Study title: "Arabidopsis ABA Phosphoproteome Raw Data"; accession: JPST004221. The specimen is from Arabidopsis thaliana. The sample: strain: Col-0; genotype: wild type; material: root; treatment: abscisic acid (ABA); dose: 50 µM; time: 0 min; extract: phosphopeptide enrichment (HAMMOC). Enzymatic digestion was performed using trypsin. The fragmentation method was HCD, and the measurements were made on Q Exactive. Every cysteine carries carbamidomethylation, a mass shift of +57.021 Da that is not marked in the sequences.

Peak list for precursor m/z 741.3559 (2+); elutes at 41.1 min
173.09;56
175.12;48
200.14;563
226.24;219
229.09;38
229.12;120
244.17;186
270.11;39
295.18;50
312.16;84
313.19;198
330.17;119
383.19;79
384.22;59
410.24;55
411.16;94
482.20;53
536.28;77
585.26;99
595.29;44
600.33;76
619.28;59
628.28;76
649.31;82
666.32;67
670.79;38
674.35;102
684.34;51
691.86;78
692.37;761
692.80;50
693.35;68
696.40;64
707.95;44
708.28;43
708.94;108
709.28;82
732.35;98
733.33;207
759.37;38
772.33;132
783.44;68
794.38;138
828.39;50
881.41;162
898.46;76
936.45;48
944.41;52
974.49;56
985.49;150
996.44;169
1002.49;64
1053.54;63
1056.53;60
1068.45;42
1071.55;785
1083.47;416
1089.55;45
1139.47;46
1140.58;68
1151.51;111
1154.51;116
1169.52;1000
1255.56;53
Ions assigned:
200.14,int. AK
244.17,y2
295.18,b3-H2O
313.19,b3
410.24,b4
536.28,y11-H3PO4^2+
585.26,y11^2+
600.33,y12-H3PO4^2+
649.31,y12^2+
674.35,y6-H2O
692.37,y6
732.35,p-H2O^2+
944.41,y8
974.49,y10-H3PO4
1053.54,b11-H3PO4
1071.55,y11-H3PO4
1151.51,b11
1169.52,y11
Best match: (+42.01)-AAKPGAAT(+79.97)PTYSPK, moderate, 80%; (+42.01)-AAKPGAATPT(+79.97)YSPK, very low, 15%
Positional isomers that this scan does not fully resolve.
Protein match: Exosome complex component RRP41-like (RRP41L, A2RVK7)
Protein positions: 2-15
Protein's organism: Arabidopsis thaliana
Observed mass: 1480.697 Da